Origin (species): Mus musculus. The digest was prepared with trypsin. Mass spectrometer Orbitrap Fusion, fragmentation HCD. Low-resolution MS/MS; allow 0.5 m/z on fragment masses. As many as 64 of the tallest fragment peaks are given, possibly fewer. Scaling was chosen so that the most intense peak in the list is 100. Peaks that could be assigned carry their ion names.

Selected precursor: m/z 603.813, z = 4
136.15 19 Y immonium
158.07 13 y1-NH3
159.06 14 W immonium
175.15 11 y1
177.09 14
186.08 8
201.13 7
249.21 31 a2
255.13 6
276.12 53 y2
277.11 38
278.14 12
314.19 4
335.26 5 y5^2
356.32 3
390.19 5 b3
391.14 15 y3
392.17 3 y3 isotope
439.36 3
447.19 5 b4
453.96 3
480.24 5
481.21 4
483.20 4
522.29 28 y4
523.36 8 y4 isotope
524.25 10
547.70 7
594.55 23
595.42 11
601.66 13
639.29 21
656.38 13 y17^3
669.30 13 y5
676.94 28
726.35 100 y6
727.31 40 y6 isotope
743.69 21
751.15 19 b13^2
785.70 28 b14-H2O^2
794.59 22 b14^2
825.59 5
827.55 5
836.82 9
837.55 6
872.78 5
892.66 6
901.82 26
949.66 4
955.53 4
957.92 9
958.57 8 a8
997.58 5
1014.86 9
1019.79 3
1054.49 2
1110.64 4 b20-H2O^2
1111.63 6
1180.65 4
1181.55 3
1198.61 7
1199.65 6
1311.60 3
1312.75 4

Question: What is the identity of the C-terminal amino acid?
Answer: That is arginine (R).

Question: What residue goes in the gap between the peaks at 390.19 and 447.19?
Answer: The peaks are 57.00 apart, matching glycine (G) with residue mass 57.02.

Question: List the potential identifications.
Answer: YLIGWKKPEGTINSVGFMDTR (very strong)

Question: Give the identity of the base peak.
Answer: The ion observed at m/z 726.35 is y6. It represents the last 6 residues (GFMDTR), charge 1+.

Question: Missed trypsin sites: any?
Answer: Missed cleavage count: 1; located after K6.